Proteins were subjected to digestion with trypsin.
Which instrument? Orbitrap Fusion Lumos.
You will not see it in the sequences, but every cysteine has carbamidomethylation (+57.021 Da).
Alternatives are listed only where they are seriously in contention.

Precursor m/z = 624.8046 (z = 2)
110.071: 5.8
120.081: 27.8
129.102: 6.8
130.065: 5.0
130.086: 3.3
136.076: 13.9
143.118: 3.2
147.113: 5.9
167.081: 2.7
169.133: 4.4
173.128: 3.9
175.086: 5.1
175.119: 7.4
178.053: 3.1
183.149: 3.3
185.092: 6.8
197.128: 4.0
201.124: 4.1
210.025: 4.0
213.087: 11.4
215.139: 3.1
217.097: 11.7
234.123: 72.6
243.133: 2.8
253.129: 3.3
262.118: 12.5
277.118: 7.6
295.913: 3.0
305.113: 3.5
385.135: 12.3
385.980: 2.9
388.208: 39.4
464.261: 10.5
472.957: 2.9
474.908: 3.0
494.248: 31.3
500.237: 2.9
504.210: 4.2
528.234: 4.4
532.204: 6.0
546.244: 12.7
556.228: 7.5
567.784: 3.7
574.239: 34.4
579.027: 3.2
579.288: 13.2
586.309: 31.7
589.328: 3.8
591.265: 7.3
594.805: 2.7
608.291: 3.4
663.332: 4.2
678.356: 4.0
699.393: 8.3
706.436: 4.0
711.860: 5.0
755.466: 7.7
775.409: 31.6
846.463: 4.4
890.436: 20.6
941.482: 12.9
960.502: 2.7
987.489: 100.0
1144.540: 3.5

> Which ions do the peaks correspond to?
175.119 -> y1, 464.261 -> y4, 579.288 -> y5, 678.356 -> y6, 775.409 -> y7, 388.208 -> y7++, 890.436 -> y8, 987.489 -> y9, 494.248 -> y9++, 567.784 -> y10++, 262.118 -> b2, 234.123 -> a2, 169.133 -> internal PV-CO, 185.092 -> internal PS[+27.9949]-CO, 197.128 -> internal PV, 213.087 -> internal PS[+27.9949], 120.081 -> Imm-F

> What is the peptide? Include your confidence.
NFPS[+27.9949]PVDAAFR (90%)